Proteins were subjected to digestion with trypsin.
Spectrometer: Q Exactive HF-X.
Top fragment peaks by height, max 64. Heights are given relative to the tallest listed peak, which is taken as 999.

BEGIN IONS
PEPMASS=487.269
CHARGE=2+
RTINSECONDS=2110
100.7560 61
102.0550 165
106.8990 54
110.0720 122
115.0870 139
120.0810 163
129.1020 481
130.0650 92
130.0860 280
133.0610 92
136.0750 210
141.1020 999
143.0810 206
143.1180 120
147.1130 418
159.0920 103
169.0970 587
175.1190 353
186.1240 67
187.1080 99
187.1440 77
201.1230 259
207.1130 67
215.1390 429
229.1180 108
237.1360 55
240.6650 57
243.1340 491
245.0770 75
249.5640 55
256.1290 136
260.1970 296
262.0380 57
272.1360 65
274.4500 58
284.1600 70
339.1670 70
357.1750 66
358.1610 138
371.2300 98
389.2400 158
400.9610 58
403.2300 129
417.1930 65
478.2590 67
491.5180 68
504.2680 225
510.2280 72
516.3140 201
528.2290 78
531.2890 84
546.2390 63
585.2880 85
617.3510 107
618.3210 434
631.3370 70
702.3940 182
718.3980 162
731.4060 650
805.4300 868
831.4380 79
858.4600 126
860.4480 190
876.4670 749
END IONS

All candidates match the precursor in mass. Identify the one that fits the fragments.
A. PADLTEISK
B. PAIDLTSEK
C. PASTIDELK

PASTIDELK, option C. b and y ions with a match: 4 for A, 4 for B and 12 for C.

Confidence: fairly confident, 90%
Peak assignments: 147.1130 (y1) | 260.1970 (y2) | 389.2400 (y3) | 504.2680 (y4) | 617.3510 (y5) | 718.3980 (y6) | 805.4300 (y7) | 876.4670 (y8) | 169.0970 (b2) | 256.1290 (b3) | 357.1750 (b4) | 585.2880 (b6) | 129.1020 (y1-18) | 130.0860 (y1-17) | 371.2300 (y3-18) | 858.4600 (y8-18) | 339.1670 (b4-18) | 141.1020 (a2) | 478.2590 (precursor-18(2+)) | 187.1440 (internal-TI-28) | 201.1230 (internal-ID-28) | 215.1390 (internal-TI) | 229.1180 (internal-ID) | 243.1340 (internal-EL) | 245.0770 (internal-DE) | 358.1610 (internal-IDE) | 102.0550 (imm. E)